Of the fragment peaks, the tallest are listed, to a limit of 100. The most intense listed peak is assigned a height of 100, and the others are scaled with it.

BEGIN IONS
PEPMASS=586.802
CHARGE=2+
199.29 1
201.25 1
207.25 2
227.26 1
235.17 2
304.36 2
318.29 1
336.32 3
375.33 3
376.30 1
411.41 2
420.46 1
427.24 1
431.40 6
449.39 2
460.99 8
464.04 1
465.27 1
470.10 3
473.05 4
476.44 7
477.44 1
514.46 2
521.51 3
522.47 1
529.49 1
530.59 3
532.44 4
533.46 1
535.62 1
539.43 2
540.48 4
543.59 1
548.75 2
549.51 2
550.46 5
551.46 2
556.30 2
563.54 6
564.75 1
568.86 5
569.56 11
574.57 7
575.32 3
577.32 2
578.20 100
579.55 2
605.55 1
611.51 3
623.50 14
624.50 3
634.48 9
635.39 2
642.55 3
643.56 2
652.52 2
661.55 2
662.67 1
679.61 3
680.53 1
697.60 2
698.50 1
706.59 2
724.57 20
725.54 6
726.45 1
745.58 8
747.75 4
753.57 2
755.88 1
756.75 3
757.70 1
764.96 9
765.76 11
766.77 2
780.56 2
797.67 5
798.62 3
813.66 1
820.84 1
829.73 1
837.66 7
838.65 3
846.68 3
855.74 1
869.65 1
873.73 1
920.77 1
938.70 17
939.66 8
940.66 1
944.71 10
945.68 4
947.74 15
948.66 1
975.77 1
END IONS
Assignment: SFTLTFTAER, probability 99%
Intensity explained: 53%
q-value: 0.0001
Precursor neutral mass: 1171.589 Da
What each peak is:
a_2: 207.25
b_3: 336.32
y_3: 375.33
b_4-H2O: 431.40
b_4: 449.39
y_8 2+: 470.10
y_4: 476.44
y_4 13C: 477.44
b_5-H2O: 532.44
b_5-H2O 13C: 533.46
b_5: 550.46
b_5 13C: 551.46
precursor-H2O 2+: 578.20
y_5: 623.50
y_5 13C: 624.50
b_6-H2O: 679.61
b_6-H2O 13C: 680.53
b_6: 697.60
b_6 13C: 698.50
y_6: 724.57
y_6 13C: 725.54
b_7: 798.62
y_7: 837.66
y_7 13C: 838.65
y_8: 938.70
y_8 13C: 939.66

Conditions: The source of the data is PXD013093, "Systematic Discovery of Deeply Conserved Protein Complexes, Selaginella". Sample species: Selaginella moellendorffii. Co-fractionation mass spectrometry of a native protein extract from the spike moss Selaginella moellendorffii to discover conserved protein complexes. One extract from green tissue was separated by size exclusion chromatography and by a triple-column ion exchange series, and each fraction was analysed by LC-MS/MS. Conditions of this sample: run type: fraction series; material: green tissue; extract: native protein extract, size exclusion chromatography; fraction: SEC fraction 26. Enzyme used for proteolysis: trypsin. The instrument was Orbitrap Fusion Lumos. Expect fragment mass errors of up to 0.5 m/z.